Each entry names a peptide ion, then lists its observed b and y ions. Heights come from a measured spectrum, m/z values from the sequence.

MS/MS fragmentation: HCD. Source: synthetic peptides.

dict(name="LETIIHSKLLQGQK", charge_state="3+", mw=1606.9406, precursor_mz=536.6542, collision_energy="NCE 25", productMz=np.array([147.11, 243.13, 332.19, 344.18, 451.28, 519.81, 573.34, 576.35, 632.89, 683.41, 686.42, 747.94, 901.55, 1038.61]), relInt=np.array([1, 21, 1, 3, 2, 6, 2, 10, 9, 100, 2, 27, 2, 1]), ann=["y1", "b2", "y3", "b3", "y8 2+", "y9 2+", "y5", "y10 2+", "y11 2+", "y12 2+", "y6", "y13 2+", "y8", "y9"])

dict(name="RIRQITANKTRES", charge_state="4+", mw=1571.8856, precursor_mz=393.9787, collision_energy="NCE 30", productMz=np.array([106.05, 213.65, 256.83, 270.19, 277.68, 310.67, 334.22, 361.22, 384.75, 391.19, 394.91, 403.21, 420.26, 426.29, 477.29, 489.95, 492.24, 541.33, 620.34, 734.38, 768.48, 805.42]), relInt=np.array([5, 6, 4, 3, 11, 7, 13, 4, 34, 27, 7, 2, 52, 3, 66, 2, 100, 13, 19, 6, 2, 3]), ann=["y1", "b3 2+", "b6 3+", "b2", "b4 2+", "y5 2+", "b5 2+", "b9 3+", "b6 2+", "y3", "b10 3+", "y7 2+", "b7 2+", "b3", "b8 2+", "b12 3+", "y4", "b9 2+", "y5", "y6", "b6", "y7"])

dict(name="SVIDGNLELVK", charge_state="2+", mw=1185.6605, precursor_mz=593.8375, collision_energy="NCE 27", productMz=np.array([147.11, 187.11, 246.18, 300.19, 359.27, 415.22, 488.31, 500.79, 601.39, 715.43, 772.46, 887.48, 1000.57]), relInt=np.array([7, 53, 4, 8, 5, 2, 4, 25, 4, 3, 39, 93, 100]), ann=["y1", "b2", "y2", "b3", "y3", "b4", "y4", "y9 2+", "y5", "y6", "y7", "y8", "y9"])

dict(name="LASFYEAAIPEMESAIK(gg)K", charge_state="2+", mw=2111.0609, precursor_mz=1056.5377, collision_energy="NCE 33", productMz=np.array([185.13, 272.16, 389.25, 502.33, 573.37, 660.40, 782.37, 789.45, 853.41, 920.49, 1146.58, 1259.67, 1330.70, 1401.74, 1530.78, 1693.85]), relInt=np.array([5, 7, 21, 9, 4, 10, 7, 5, 6, 7, 100, 15, 14, 11, 5, 4]), ann=["b2", "b3", "y2", "y3", "y4", "y5", "b7", "y6", "b8", "y7", "y9", "y10", "y11", "y12", "y13", "y14"])

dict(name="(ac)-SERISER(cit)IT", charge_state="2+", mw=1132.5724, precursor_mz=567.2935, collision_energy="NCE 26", productMz=np.array([120.07, 130.05, 233.15, 308.16, 372.68, 415.19, 451.22, 528.28, 615.31, 744.35, 901.44, 1014.52]), relInt=np.array([36, 4, 27, 1, 1, 6, 16, 19, 21, 58, 100, 20]), ann=["y1", "b1", "y2", "b5 2+", "b6 2+", "b3", "b7 2+", "b4", "b5", "b6", "b7", "b8"])

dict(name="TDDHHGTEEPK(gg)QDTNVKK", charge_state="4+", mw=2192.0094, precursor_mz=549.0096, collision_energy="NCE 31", productMz=np.array([147.11, 217.08, 275.21, 295.19, 303.62, 332.11, 374.28, 382.65, 391.22, 447.17, 454.53, 469.17, 488.32, 511.69, 560.22, 569.24, 586.33, 589.37, 621.31, 659.65, 682.98, 697.99, 704.39, 765.89, 794.40, 832.45, 862.93, 893.34, 959.91, 1022.38]), relInt=np.array([26, 25, 19, 8, 7, 6, 7, 9, 8, 21, 6, 7, 6, 38, 20, 11, 100, 32, 19, 46, 7, 79, 45, 12, 12, 33, 8, 7, 9, 22]), ann=["y1", "b2", "y2", "y5 2+", "b5 2+", "b3", "y3", "b7 2+", "y9 3+", "b8 2+", "b11 3+", "b4", "y4", "b9 2+", "b10 2+", "b14 3+", "y9 2+", "y5", "y15 3+", "y16 3+", "b17 3+", "y17 3+", "y6", "y12 2+", "y13 2+", "y7", "y14 2+", "b8", "b16 2+", "b9"])

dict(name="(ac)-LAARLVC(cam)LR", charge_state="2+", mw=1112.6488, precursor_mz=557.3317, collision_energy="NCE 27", productMz=np.array([175.12, 227.14, 288.20, 298.18, 448.23, 454.28, 547.30, 660.39, 666.43, 826.46, 939.54]), relInt=np.array([100, 50, 21, 37, 29, 21, 45, 50, 39, 20, 62]), ann=["y1", "b2", "y2", "b3", "y3", "b4", "y4", "y5", "b6", "b7", "b8"])

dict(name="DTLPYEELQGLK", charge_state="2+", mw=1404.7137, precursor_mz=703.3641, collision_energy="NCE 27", productMz=np.array([147.11, 217.08, 317.22, 330.17, 445.28, 538.78, 558.36, 595.33, 687.40, 816.45, 979.51, 1076.56, 1189.65]), relInt=np.array([2, 10, 3, 2, 2, 100, 2, 16, 4, 10, 9, 75, 3]), ann=["y1", "b2", "y3", "b3", "y4", "y9 2+", "y5", "y10 2+", "y6", "y7", "y8", "y9", "y10"])

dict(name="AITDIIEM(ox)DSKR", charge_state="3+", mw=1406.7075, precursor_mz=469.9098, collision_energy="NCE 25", productMz=np.array([175.12, 185.13, 286.18, 391.18, 447.72, 504.26, 505.27, 561.78, 612.30, 652.31, 668.84, 781.35, 894.43]), relInt=np.array([2, 12, 1, 2, 8, 12, 2, 14, 100, 2, 3, 7, 5]), ann=["y1", "b2", "b3", "y6 2+", "y7 2+", "y8 2+", "y4", "y9 2+", "y10 2+", "y5", "y11 2+", "y6", "y7"])

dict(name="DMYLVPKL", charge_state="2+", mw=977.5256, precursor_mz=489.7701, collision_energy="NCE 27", productMz=np.array([132.10, 247.07, 260.20, 357.25, 366.74, 410.14, 432.26, 456.32, 523.22, 569.40, 622.29, 732.47]), relInt=np.array([2, 38, 7, 100, 12, 31, 1, 41, 12, 38, 3, 60]), ann=["y1", "b2", "y2", "y3", "y6 2+", "b3", "y7 2+", "y4", "b4", "y5", "b5", "y6"])

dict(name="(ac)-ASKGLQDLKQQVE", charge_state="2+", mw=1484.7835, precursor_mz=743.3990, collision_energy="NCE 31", productMz=np.array([148.06, 201.09, 247.13, 329.18, 375.19, 386.20, 499.29, 503.25, 556.31, 620.34, 627.35, 631.34, 643.36, 669.87, 686.88, 742.37, 744.43, 855.46, 859.45, 983.55, 987.51, 1100.59, 1111.61, 1157.62, 1239.67]), relInt=np.array([40, 16, 47, 21, 22, 59, 60, 18, 47, 82, 32, 69, 27, 44, 25, 100, 53, 69, 29, 57, 19, 17, 30, 48, 11]), ann=["y1", "b2", "y2", "b3", "y3", "b4", "b5", "y4", "b10 2+", "b11 2+", "b6", "y5", "y11 2+", "b12 2+", "y12 2+", "b7", "y6", "b8", "y7", "b9", "y8", "y9", "b10", "y10", "b11"])

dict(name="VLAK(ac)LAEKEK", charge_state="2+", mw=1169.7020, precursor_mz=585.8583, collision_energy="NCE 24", productMz=np.array([147.11, 213.16, 276.16, 284.20, 404.25, 444.26, 448.28, 454.30, 479.78, 512.81, 533.29, 536.32, 567.39, 604.33, 638.42, 717.41, 767.47, 887.52, 895.56, 958.56, 1024.60, 1071.64]), relInt=np.array([16, 47, 8, 12, 24, 10, 1, 21, 100, 1, 13, 61, 10, 37, 7, 47, 12, 27, 3, 95, 25, 5]), ann=["y1", "b2", "y2", "b3", "y3", "y7 2+", "b8 2+", "b4", "y8 2+", "b9 2+", "y4", "y9 2+", "b5", "y5", "b6", "y6", "b7", "y7", "b8", "y8", "b9", "y9"])

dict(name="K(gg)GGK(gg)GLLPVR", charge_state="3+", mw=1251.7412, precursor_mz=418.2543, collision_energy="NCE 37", productMz=np.array([175.12, 186.12, 274.19, 300.17, 357.19, 371.24, 484.32, 597.41, 599.33, 654.43, 656.35, 769.43, 896.57, 953.59, 1010.61]), relInt=np.array([28, 12, 9, 8, 6, 100, 28, 5, 4, 16, 2, 3, 2, 2, 1]), ann=["y1", "y3 2+", "y2", "b2", "b3", "y3", "y4", "y5", "b4", "y6", "b5", "b6", "y7", "y8", "y9"])